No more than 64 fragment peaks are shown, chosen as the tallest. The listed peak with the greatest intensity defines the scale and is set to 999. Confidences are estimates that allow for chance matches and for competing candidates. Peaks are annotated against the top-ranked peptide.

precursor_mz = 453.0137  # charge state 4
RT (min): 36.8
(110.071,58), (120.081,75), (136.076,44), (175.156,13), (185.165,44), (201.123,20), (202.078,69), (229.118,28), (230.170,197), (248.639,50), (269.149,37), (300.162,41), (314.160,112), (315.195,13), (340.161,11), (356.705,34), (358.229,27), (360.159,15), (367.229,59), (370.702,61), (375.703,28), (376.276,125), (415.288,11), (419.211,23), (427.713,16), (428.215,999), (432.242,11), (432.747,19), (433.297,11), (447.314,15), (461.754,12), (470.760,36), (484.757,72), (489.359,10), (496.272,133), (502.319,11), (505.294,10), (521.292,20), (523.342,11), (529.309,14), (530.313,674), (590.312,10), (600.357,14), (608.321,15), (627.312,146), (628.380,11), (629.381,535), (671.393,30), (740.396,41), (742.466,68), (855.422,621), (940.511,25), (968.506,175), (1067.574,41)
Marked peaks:
m/z 376.276: y1
m/z 433.297: y2
m/z 530.313: y3
m/z 629.381: y4
m/z 315.195: y4(2+)
m/z 742.466: y5
m/z 367.229: b1
m/z 496.272: b2
m/z 248.639: b2(2+)
m/z 627.312: b3
m/z 314.160: b3(2+)
m/z 740.396: b4
m/z 370.702: b4(2+)
m/z 855.422: b5
m/z 428.215: b5(2+)
m/z 968.506: b6
m/z 484.757: b6(2+)
m/z 1067.574: b7
m/z 415.288: y2-H2O
m/z 419.211: b5-H2O(2+)
m/z 940.511: a6
m/z 201.123: int(LD-CO)
m/z 229.118: int(LD)
m/z 360.159: int(MLD)
m/z 110.071: immonium H
m/z 230.170: intact tag
Proposed sequence: [TMT6plex]-HEMLDLVIVD[Dehydrated]GK[TMT6plex] (probable, 90%)
Chemical formula: C76[13C]8H139N17[15N]2O22S
Calculated mass: 1808.0272 Da
Share of listed intensity explained: 86%
Cleavages seen: 11 of 11
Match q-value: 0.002
Residues the ladder does not order: none

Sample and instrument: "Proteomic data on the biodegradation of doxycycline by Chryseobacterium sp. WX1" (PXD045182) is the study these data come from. Organism: Chryseobacterium sp. P567. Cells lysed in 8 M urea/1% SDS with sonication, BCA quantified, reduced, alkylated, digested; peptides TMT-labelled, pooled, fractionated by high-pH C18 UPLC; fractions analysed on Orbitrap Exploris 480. The sample: strain: WX1; material: cells; time: 24 h; medium: doxycycline degradation medium. Proteins were digested with trypsin. Spectra were acquired by HCD fragmentation; the instrument was Orbitrap Exploris 480.